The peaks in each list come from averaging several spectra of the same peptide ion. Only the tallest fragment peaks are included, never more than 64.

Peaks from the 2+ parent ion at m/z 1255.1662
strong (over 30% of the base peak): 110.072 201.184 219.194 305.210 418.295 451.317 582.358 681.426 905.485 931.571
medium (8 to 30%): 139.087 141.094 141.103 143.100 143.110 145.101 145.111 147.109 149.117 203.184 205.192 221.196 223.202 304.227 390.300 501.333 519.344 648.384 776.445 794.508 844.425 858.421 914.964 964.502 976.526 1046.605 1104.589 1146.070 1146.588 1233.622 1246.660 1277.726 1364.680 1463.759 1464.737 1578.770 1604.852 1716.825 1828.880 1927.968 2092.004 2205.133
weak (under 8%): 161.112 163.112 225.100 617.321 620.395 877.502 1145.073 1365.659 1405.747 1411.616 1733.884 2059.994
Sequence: [iTRAQ8plex]-ITEQEAQEMVDHLVMK[iTRAQ8plex]
How sure: confident, 99%
Mods: an iTRAQ 8-plex tag on the N-terminus and an iTRAQ 8-plex tag on K16 | Elemental formula: C94[13C]14H181N27[15N]2O34S2 | From protein: Formate acetyltransferase 1 (pflB, P09373) | Species: Escherichia coli | Stretches of unproven order: none
Fragment matches: y1 at 451.317 | y2 at 582.358 | y3 at 681.426 | y4 at 794.508 | y5 at 931.571 | y6 at 1046.605 | y9 at 1405.747 | y11 at 1604.852 | y12 at 1733.884 | y15 at 2092.004 | b1 at 418.295 | b2 at 519.344 | b3 at 648.384 | b4 at 776.445 | b5 at 905.485 | b6 at 976.526 | b7 at 1104.589 | b8 at 1233.622 | b9 at 1364.680 | b10 at 1463.759 | b11 at 1578.770 | b12 2+ at 858.421 | b13 at 1828.880 | b13 2+ at 914.964 | b14 at 1927.968 | b14 2+ at 964.502 | y12-NH3 at 1716.825 | b2-H2O at 501.333 | a1 at 390.300 | a3 at 620.395 | a5 at 877.502 | p-NH3 2+ at 1246.660 | imm H at 110.072 | intact tag at 305.210

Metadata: The sample was prepared from Escherichia coli. How were the ions fragmented? By HCD.